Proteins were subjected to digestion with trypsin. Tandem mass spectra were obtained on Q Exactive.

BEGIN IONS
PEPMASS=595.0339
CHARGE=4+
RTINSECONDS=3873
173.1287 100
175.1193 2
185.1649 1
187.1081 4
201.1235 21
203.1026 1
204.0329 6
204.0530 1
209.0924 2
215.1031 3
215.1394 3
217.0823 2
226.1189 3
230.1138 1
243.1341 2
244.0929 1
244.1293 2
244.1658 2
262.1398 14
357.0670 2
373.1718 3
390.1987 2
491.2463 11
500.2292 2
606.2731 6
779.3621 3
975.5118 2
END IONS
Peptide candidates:
- SLEPMRDLIRDEC(+57.02)GVDTQDK	0.90
Molecular formula: C96H161N29O37S2
Theoretical neutral mass: 2376.1050 Da
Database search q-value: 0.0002
Residues the ladder does not order: S1-L2, E3-V15, D19-K20
Fragment ions:
173.1287	a2
187.1081	internal VD-CO
201.1235	b2
215.1031	internal VD
215.1394	internal LE-CO
217.0823	internal DT
230.1138	internal TQ
243.1341	internal LE
244.0929	internal QD
244.1293	y2-H2O
262.1398	y2
373.1718	y3-NH3
390.1987	y3
491.2463	y4
500.2292	internal PMRD
606.2731	y5